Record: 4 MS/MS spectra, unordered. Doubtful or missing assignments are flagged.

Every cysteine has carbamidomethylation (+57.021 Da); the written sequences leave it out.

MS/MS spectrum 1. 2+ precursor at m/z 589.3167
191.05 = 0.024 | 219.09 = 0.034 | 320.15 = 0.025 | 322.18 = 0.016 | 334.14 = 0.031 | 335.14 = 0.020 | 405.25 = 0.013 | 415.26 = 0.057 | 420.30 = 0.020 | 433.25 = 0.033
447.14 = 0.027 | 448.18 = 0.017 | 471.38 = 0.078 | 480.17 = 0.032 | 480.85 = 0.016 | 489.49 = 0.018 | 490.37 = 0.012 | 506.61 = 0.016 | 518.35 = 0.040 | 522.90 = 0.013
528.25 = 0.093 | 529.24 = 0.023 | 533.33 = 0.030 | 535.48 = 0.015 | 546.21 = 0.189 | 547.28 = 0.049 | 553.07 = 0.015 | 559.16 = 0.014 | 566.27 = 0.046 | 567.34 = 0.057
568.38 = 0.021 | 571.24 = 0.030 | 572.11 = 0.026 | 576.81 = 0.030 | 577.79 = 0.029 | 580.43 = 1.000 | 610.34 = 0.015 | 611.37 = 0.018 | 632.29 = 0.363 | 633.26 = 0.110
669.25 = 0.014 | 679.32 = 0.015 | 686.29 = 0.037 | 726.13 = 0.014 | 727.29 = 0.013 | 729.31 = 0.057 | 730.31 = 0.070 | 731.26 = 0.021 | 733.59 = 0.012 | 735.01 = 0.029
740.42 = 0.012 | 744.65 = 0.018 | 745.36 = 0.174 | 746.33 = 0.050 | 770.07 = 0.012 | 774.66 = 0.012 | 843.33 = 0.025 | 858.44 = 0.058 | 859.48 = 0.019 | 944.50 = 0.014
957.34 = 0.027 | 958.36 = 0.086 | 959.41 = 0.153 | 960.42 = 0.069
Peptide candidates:
1) FATLLPDWSK [0.99]
Calculated mass: 1176.6179 Da
Error: +0.8 ppm
Intensity explained: 70%
Order not fixed by the main ion series: F1-A2, P6-D7, S9-K10
Ions assigned:
191.05 = 0.024 a2 | 219.09 = 0.034 b2 | 320.15 = 0.025 b3 | 322.18 = 0.016 ? | 334.14 = 0.031 ? | 335.14 = 0.020 ? | 405.25 = 0.013 ? | 415.26 = 0.057 b4-H2O | 420.30 = 0.020 y3 | 433.25 = 0.033 b4
447.14 = 0.027 ? | 448.18 = 0.017 ? | 471.38 = 0.078 ? | 480.17 = 0.032 ? | 480.85 = 0.016 ? | 489.49 = 0.018 ? | 490.37 = 0.012 ? | 506.61 = 0.016 ? | 518.35 = 0.040 a5 | 522.90 = 0.013 ?
528.25 = 0.093 b5-H2O | 529.24 = 0.023 b5-H2O M+1 | 533.33 = 0.030 ? | 535.48 = 0.015 ? | 546.21 = 0.189 b5 | 547.28 = 0.049 b5 M+1 | 553.07 = 0.015 ? | 559.16 = 0.014 ? | 566.27 = 0.046 ? | 567.34 = 0.057 ?
568.38 = 0.021 ? | 571.24 = 0.030 ? | 572.11 = 0.026 ? | 576.81 = 0.030 ? | 577.79 = 0.029 ? | 580.43 = 1.000 precursor-H2O²⁺ | 610.34 = 0.015 ? | 611.37 = 0.018 ? | 632.29 = 0.363 y5 | 633.26 = 0.110 y5 M+1
669.25 = 0.014 ? | 679.32 = 0.015 ? | 686.29 = 0.037 ? | 726.13 = 0.014 ? | 727.29 = 0.013 ? | 729.31 = 0.057 ? | 730.31 = 0.070 ? | 731.26 = 0.021 ? | 733.59 = 0.012 ? | 735.01 = 0.029 ?
740.42 = 0.012 ? | 744.65 = 0.018 ? | 745.36 = 0.174 y6 | 746.33 = 0.050 y6 M+1 | 770.07 = 0.012 ? | 774.66 = 0.012 ? | 843.33 = 0.025 ? | 858.44 = 0.058 y7 | 859.48 = 0.019 y7 M+1 | 944.50 = 0.014 b8
957.34 = 0.027 ? | 958.36 = 0.086 ? | 959.41 = 0.153 y8 | 960.42 = 0.069 y8 M+1

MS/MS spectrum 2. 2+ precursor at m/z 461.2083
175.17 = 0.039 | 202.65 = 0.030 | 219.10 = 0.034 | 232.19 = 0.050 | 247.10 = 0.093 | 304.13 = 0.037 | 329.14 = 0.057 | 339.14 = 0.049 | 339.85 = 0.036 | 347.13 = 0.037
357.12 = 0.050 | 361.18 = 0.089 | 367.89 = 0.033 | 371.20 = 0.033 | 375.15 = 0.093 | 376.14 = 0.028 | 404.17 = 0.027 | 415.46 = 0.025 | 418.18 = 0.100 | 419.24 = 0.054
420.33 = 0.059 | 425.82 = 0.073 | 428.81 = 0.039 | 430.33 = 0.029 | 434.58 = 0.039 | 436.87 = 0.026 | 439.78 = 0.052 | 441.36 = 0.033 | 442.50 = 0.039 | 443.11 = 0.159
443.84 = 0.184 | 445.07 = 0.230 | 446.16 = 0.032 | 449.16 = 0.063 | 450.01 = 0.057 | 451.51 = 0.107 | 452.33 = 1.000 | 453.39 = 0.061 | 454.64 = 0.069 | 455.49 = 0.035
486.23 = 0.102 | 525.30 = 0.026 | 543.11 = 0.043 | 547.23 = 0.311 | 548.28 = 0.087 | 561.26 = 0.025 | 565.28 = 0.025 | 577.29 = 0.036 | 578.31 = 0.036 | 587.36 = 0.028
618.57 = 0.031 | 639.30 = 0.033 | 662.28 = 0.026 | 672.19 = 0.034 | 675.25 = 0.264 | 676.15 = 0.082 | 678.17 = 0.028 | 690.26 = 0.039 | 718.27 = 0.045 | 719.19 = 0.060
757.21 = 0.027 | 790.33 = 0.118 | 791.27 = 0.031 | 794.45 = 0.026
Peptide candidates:
1) MDGASVEGR [0.99]
Calculated mass: 920.4022 Da
Error: -0.1 ppm
Intensity explained: 56%
Order not fixed by the main ion series: S5-V6
Ions assigned:
175.17 = 0.039 y1 | 202.65 = 0.030 ? | 219.10 = 0.034 a2 | 232.19 = 0.050 y2 | 247.10 = 0.093 b2 | 304.13 = 0.037 b3 | 329.14 = 0.057 ? | 339.14 = 0.049 ? | 339.85 = 0.036 ? | 347.13 = 0.037 a4
357.12 = 0.050 b4-H2O | 361.18 = 0.089 y3 | 367.89 = 0.033 ? | 371.20 = 0.033 ? | 375.15 = 0.093 b4 | 376.14 = 0.028 b4 M+1 | 404.17 = 0.027 ? | 415.46 = 0.025 ? | 418.18 = 0.100 ? | 419.24 = 0.054 ?
420.33 = 0.059 ? | 425.82 = 0.073 ? | 428.81 = 0.039 ? | 430.33 = 0.029 ? | 434.58 = 0.039 ? | 436.87 = 0.026 ? | 439.78 = 0.052 ? | 441.36 = 0.033 ? | 442.50 = 0.039 ? | 443.11 = 0.159 y4-NH3
443.84 = 0.184 ? | 445.07 = 0.230 ? | 446.16 = 0.032 ? | 449.16 = 0.063 ? | 450.01 = 0.057 ? | 451.51 = 0.107 ? | 452.33 = 1.000 precursor-H2O²⁺ | 453.39 = 0.061 ? | 454.64 = 0.069 ? | 455.49 = 0.035 ?
486.23 = 0.102 ? | 525.30 = 0.026 ? | 543.11 = 0.043 b6-H2O | 547.23 = 0.311 y5 | 548.28 = 0.087 y5 M+1 | 561.26 = 0.025 b6 | 565.28 = 0.025 ? | 577.29 = 0.036 ? | 578.31 = 0.036 ? | 587.36 = 0.028 ?
618.57 = 0.031 ? | 639.30 = 0.033 ? | 662.28 = 0.026 a7 | 672.19 = 0.034 b7-H2O | 675.25 = 0.264 y7 | 676.15 = 0.082 y7 M+1 | 678.17 = 0.028 ? | 690.26 = 0.039 b7 | 718.27 = 0.045 ? | 719.19 = 0.060 ?
757.21 = 0.027 ? | 790.33 = 0.118 y8 | 791.27 = 0.031 y8 M+1 | 794.45 = 0.026 ?

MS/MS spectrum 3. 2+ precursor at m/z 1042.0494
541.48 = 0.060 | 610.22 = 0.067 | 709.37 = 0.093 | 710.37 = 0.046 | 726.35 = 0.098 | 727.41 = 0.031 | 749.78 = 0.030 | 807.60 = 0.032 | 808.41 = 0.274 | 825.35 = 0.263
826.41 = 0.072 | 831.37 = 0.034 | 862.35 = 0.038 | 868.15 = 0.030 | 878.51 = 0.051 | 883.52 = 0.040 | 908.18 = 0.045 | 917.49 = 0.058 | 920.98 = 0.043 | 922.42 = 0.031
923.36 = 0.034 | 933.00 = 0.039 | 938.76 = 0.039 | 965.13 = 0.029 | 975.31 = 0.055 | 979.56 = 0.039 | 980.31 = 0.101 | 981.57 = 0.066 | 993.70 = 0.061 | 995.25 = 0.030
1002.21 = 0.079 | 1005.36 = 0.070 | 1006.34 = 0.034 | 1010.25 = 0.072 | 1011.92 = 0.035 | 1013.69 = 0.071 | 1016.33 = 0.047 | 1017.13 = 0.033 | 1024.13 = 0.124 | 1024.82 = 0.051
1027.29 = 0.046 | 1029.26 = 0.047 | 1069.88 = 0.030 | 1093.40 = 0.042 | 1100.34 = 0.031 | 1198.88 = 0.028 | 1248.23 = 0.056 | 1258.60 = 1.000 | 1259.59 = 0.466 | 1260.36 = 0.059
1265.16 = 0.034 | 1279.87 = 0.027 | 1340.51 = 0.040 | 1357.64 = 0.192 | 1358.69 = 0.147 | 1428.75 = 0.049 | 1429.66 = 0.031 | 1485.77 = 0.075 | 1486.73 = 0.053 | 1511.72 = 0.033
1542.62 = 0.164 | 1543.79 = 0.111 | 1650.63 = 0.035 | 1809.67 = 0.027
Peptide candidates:
1) VVENVGGAVPDALTTDAEVVK [0.90]
Calculated mass: 2082.0845 Da
Error: -0.1 ppm
Intensity explained: 61%
Order not fixed by the main ion series: V1-E3, N4-V5, D11-L13, T14-K21
Ions assigned:
541.48 = 0.060 ? | 610.22 = 0.067 ? | 709.37 = 0.093 b8-NH3 | 710.37 = 0.046 b8-NH3 M+1 | 726.35 = 0.098 b8 | 727.41 = 0.031 b8 M+1 | 749.78 = 0.030 ? | 807.60 = 0.032 ? | 808.41 = 0.274 b9-NH3 | 825.35 = 0.263 b9
826.41 = 0.072 b9 M+1 | 831.37 = 0.034 ? | 862.35 = 0.038 y8 | 868.15 = 0.030 ? | 878.51 = 0.051 y18²⁺ | 883.52 = 0.040 ? | 908.18 = 0.045 ? | 917.49 = 0.058 ? | 920.98 = 0.043 ? | 922.42 = 0.031 b10
923.36 = 0.034 ? | 933.00 = 0.039 ? | 938.76 = 0.039 ? | 965.13 = 0.029 ? | 975.31 = 0.055 ? | 979.56 = 0.039 ? | 980.31 = 0.101 ? | 981.57 = 0.066 ? | 993.70 = 0.061 ? | 995.25 = 0.030 ?
1002.21 = 0.079 ? | 1005.36 = 0.070 ? | 1006.34 = 0.034 ? | 1010.25 = 0.072 ? | 1011.92 = 0.035 ? | 1013.69 = 0.071 ? | 1016.33 = 0.047 ? | 1017.13 = 0.033 ? | 1024.13 = 0.124 ? | 1024.82 = 0.051 ?
1027.29 = 0.046 ? | 1029.26 = 0.047 ? | 1069.88 = 0.030 ? | 1093.40 = 0.042 ? | 1100.34 = 0.031 ? | 1198.88 = 0.028 ? | 1248.23 = 0.056 ? | 1258.60 = 1.000 y12 | 1259.59 = 0.466 y12 M+1 | 1260.36 = 0.059 ?
1265.16 = 0.034 ? | 1279.87 = 0.027 ? | 1340.51 = 0.040 ? | 1357.64 = 0.192 y13 | 1358.69 = 0.147 y13 M+1 | 1428.75 = 0.049 y14 | 1429.66 = 0.031 y14 M+1 | 1485.77 = 0.075 y15 | 1486.73 = 0.053 y15 M+1 | 1511.72 = 0.033 ?
1542.62 = 0.164 y16 | 1543.79 = 0.111 y16 M+1 | 1650.63 = 0.035 ? | 1809.67 = 0.027 ?

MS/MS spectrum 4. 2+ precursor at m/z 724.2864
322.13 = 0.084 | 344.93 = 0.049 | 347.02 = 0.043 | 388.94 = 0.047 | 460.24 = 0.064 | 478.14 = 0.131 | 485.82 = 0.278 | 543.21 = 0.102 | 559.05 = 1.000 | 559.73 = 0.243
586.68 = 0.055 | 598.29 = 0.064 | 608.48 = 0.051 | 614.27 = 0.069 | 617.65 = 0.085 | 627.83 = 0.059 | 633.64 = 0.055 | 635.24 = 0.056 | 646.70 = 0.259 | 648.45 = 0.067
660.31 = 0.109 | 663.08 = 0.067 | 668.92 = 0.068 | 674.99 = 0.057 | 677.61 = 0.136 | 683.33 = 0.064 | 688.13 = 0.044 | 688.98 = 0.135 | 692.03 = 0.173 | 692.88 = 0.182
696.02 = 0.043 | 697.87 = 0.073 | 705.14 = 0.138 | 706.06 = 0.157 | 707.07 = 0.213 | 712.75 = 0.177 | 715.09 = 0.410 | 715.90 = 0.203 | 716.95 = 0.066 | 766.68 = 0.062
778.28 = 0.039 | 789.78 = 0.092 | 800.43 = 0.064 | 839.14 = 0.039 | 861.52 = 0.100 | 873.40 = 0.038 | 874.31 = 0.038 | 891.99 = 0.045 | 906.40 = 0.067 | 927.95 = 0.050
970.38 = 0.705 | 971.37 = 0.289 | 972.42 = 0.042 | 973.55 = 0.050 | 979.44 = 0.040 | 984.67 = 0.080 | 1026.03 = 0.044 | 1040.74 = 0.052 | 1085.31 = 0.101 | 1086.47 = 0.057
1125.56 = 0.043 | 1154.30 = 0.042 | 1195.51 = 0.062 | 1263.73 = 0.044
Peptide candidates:
1) AGFSDPGM[Oxidation]DM[Oxidation]MTR [0.50]
2) AGFSDPGM[Oxidation]DMM[Oxidation]TR [0.35]
3) AGFSDPGMDM[Oxidation]M[Oxidation]TR [0.10]
Same sequence; the site is what is uncertain.
Ions assigned for the first candidate:
322.13 = 0.084 ? | 344.93 = 0.049 ? | 347.02 = 0.043 ? | 388.94 = 0.047 ? | 460.24 = 0.064 b5-H2O | 478.14 = 0.131 b5 | 485.82 = 0.278 y8²⁺ | 543.21 = 0.102 y9²⁺ | 559.05 = 1.000 ? | 559.73 = 0.243 ?
586.68 = 0.055 ? | 598.29 = 0.064 ? | 608.48 = 0.051 ? | 614.27 = 0.069 b7-H2O | 617.65 = 0.085 ? | 627.83 = 0.059 ? | 633.64 = 0.055 ? | 635.24 = 0.056 ? | 646.70 = 0.259 ? | 648.45 = 0.067 ?
660.31 = 0.109 y11²⁺ | 663.08 = 0.067 ? | 668.92 = 0.068 ? | 674.99 = 0.057 ? | 677.61 = 0.136 ? | 683.33 = 0.064 ? | 688.13 = 0.044 ? | 688.98 = 0.135 y12²⁺ | 692.03 = 0.173 ? | 692.88 = 0.182 ?
696.02 = 0.043 ? | 697.87 = 0.073 ? | 705.14 = 0.138 ? | 706.06 = 0.157 ? | 707.07 = 0.213 ? | 712.75 = 0.177 ? | 715.09 = 0.410 precursor-H2O²⁺ | 715.90 = 0.203 ? | 716.95 = 0.066 ? | 766.68 = 0.062 ?
778.28 = 0.039 ? | 789.78 = 0.092 ? | 800.43 = 0.064 ? | 839.14 = 0.039 ? | 861.52 = 0.100 ? | 873.40 = 0.038 y7 | 874.31 = 0.038 ? | 891.99 = 0.045 ? | 906.40 = 0.067 ? | 927.95 = 0.050 ?
970.38 = 0.705 y8 | 971.37 = 0.289 y8 M+1 | 972.42 = 0.042 ? | 973.55 = 0.050 ? | 979.44 = 0.040 ? | 984.67 = 0.080 ? | 1026.03 = 0.044 ? | 1040.74 = 0.052 ? | 1085.31 = 0.101 y9 | 1086.47 = 0.057 y9 M+1
1125.56 = 0.043 ? | 1154.30 = 0.042 ? | 1195.51 = 0.062 ? | 1263.73 = 0.044 ?

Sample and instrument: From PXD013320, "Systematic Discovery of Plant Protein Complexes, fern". The sample was sourced from Ceratopteris richardii. The enzyme used for digestion was trypsin. Spectrometer: Orbitrap Fusion. Fragment m/z values are accurate only to about 0.5.